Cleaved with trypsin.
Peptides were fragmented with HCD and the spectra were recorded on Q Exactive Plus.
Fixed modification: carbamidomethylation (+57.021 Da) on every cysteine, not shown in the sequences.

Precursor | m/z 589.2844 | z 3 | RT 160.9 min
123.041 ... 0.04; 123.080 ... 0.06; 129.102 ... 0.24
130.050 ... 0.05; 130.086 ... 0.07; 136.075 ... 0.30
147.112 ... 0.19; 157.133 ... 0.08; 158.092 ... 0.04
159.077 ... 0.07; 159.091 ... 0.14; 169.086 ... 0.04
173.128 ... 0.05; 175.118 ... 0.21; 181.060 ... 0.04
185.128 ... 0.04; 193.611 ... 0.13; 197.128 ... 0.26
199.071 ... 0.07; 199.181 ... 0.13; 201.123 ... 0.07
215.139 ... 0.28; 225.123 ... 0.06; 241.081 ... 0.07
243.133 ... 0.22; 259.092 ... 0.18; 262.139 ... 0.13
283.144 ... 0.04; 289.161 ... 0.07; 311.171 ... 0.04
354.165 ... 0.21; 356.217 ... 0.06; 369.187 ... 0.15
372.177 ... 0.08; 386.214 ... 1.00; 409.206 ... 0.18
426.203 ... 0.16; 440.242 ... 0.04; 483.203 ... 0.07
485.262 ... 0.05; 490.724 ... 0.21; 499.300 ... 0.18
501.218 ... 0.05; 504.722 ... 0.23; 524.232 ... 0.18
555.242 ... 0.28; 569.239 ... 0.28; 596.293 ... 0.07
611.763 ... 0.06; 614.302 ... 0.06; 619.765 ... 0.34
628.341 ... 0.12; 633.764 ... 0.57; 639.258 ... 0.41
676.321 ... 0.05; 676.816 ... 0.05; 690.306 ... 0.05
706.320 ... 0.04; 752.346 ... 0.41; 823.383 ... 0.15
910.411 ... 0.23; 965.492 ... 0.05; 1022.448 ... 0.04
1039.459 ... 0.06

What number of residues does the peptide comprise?
15 residues in total.

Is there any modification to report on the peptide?
Nope.

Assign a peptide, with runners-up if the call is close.
1. ELEELLESALDDFDK - firm

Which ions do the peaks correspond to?
752.346 = y(6); 639.258 = y(5); 215.139 = a(2); 129.102 = y(1)-H2O; 910.411 = y(8); 243.133 = b(2); 354.165 = b(3)-H2O; 147.112 = y(1); 409.206 = y(3); 524.232 = y(4); 823.383 = y(7); 262.139 = y(2); 372.177 = b(3); 483.203 = b(4)-H2O; 596.293 = b(5)-H2O; 130.086 = y(1)-NH3; 225.123 = b(2)-H2O; 356.217 = int(ELL); 614.302 = b(5); 1039.459 = y(9); 485.262 = int(LEEL); 501.218 = b(4)

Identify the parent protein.
Peroxisomal biogenesis factor 19 (Pex19, Q8VCI5), residues 17 to 31.